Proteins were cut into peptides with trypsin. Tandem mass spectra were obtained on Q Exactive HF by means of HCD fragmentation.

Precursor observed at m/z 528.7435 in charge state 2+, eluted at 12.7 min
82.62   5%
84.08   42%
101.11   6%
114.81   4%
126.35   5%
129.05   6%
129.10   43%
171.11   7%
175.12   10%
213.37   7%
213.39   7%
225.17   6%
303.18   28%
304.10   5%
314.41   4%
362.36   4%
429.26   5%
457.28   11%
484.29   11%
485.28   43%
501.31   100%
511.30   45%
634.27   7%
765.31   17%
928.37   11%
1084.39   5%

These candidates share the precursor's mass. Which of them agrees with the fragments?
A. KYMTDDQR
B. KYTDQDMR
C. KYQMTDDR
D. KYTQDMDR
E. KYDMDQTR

The answer is A.

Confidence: 0.99
Interpreted peaks: imm(K-NH3) = 84.08 | y(2) = 303.18 | y(6) = 765.31 | y(7) = 928.37 | y(1) = 175.12 | y(5) = 634.27 | a(1) = 101.11